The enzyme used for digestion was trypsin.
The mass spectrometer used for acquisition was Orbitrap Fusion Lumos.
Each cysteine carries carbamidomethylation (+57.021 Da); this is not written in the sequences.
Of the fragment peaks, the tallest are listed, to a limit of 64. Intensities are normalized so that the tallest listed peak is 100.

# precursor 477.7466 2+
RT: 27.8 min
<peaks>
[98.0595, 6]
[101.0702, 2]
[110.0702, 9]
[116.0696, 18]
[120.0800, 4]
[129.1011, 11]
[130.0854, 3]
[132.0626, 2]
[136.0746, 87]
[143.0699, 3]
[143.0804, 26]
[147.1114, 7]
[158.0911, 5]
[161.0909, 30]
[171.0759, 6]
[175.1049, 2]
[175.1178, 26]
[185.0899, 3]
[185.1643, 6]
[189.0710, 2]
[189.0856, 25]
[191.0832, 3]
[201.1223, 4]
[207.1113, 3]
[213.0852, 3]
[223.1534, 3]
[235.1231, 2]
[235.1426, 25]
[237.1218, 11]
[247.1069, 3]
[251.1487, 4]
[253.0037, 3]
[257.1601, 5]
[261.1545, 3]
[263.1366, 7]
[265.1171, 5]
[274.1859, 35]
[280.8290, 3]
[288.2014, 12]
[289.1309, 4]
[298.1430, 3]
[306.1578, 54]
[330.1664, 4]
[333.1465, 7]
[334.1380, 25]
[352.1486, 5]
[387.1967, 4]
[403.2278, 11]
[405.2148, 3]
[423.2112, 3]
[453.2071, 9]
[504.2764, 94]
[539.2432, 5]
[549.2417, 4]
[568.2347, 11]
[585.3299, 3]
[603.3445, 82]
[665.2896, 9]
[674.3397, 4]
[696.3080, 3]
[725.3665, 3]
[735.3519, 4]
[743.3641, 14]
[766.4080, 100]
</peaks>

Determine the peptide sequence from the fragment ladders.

Precursor: m/z 477.7466; charge: 2+; neutral mass: 953.479 Da.

y ladder, starting at 19.018 for water plus a proton, read from the C-terminus:
y1 175.1178: +156.1000 = R
y2 274.1859: +99.0681 = V
y3 403.2278: +129.0419 = E
y4 504.2764: +101.0486 = T
y5 603.3445: +99.0681 = V
y6 766.4080: +163.0635 = Y
End of the y ladder to MH+: 188.08 = a gap that could be G + M, or S + T

Take a proton (1.007) as the start and read the b series from the N-terminus:
b2 189.0856: +188.0783 = a gap that could be G + M, or S + T
b3 352.1486: +163.0630 = Y

Sequence with mass gaps: <gap 188.0783>YVTEVR.

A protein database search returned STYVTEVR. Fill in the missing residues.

- ST: calculated 188.080, observed 188.0783
Peptide mass: 953.482 Da (calculated).

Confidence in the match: 99%
Ion assignments:
imm. Y: 136.0746
y1-NH3: 158.0911
a2: 161.0909
b2-H2O: 171.0759
y1: 175.1178
b2: 189.0856
internal-VT: 201.1223
internal-YV-CO: 235.1426
internal-TY-CO: 237.1218
internal-TY-H2O: 247.1069
y2-NH3: 257.1601
internal-YV: 263.1366
internal-TY: 265.1171
y2: 274.1859
internal-VTE: 330.1664
b3-H2O: 334.1380
b3: 352.1486
y3: 403.2278
y4: 504.2764
y5-H2O: 585.3299
y5: 603.3445
y6: 766.4080